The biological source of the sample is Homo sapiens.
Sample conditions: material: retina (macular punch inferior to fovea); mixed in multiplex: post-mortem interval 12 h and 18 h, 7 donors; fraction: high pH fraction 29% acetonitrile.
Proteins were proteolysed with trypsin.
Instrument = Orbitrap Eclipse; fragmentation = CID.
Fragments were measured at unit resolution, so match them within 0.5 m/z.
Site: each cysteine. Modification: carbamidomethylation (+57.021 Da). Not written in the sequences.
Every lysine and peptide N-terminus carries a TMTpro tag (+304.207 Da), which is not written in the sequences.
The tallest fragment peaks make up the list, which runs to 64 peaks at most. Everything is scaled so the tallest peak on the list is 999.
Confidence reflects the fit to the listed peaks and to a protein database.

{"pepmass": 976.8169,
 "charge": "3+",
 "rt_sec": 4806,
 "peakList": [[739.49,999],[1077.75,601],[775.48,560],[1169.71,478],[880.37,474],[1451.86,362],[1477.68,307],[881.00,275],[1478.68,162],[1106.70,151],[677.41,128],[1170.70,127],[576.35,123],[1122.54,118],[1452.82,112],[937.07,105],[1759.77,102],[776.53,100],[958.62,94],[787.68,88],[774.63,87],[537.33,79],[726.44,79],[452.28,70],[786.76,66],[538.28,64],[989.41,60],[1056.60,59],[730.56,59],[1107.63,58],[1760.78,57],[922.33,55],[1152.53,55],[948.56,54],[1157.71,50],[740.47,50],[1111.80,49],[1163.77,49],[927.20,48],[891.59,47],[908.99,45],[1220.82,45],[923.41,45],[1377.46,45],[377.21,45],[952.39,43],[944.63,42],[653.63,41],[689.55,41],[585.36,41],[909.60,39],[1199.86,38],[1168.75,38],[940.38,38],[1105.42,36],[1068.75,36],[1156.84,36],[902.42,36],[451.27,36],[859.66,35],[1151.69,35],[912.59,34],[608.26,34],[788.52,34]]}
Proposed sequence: LQTQPPSLPGQPPMYSGTFDCFR
Estimated confidence: fairly high
Not ruled out: none found
Share of listed intensity explained: 64%
Backbone bonds with an ion: 7 of 22
Taxon: Homo sapiens
Observed mass: 2927.429 Da
Residues the ladder does not order: L1-Q4, P5-S7, P9-Q11, P12-M14, G17-R23
Peaks accounted for: 739.49 (y12++); 775.48 (b4); 776.53 (b4 isotope); 880.37 (y15++); 902.42 (y7); 937.07 (y16++); 989.41 (y8); 1056.60 (b7); 1077.75 (y19++); 1151.69 (b8-H2O); 1152.53 (y9); 1157.71 (b19-H2O++); 1169.71 (b8); 1170.70 (b8 isotope); 1451.86 (b11); 1452.82 (b11 isotope); 1477.68 (y12); 1478.68 (y12 isotope); 1759.77 (y15); 1760.78 (y15 isotope)